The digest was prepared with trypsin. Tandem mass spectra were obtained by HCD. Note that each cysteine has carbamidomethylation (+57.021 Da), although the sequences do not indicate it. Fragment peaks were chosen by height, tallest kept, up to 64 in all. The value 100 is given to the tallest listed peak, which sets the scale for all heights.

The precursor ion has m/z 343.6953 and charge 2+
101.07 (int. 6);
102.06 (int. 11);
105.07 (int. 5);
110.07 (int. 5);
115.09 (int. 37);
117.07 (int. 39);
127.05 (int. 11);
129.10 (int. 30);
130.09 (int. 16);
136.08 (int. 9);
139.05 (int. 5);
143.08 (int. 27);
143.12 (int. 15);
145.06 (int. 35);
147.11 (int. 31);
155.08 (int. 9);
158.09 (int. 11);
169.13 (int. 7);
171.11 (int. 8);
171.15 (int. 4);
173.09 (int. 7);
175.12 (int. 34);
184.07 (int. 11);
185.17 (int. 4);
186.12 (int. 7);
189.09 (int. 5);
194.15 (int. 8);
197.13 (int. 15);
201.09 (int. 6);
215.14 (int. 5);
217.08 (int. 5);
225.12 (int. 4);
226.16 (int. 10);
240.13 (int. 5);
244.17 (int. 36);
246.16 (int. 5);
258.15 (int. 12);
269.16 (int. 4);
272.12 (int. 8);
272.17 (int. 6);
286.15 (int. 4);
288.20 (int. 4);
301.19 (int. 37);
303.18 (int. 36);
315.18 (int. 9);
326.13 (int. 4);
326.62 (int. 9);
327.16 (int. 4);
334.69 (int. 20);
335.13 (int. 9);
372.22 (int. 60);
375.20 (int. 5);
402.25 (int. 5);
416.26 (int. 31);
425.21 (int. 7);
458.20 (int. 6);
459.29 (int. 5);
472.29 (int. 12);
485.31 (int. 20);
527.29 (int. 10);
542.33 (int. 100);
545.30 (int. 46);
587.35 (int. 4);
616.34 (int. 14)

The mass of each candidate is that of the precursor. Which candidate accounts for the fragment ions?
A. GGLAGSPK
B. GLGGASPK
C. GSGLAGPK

GSGLAGPK, candidate C.

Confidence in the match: firm, 99%
Interpreted peaks: 542.33 [y6+] | 372.22 [y4+] | 117.07 [a2+] | 301.19 [y3+] | 244.17 [y2+] | 145.06 [b2+] | 147.11 [y1+] | 129.10 [y1-H2O+] | 334.69 [prec-H2O++] | 485.31 [y5+] | 130.09 [y1-NH3+] | 143.12 [internal GL-CO] | 258.15 [internal SGL] | 127.05 [b2-H2O+] | 184.07 [b3-H2O+] | 226.16 [y2-H2O+] | 155.08 [internal GP] | 315.18 [y7++] | 171.11 [internal GL] | 425.21 [b6-H2O+] | 240.13 [internal SGL-H2O]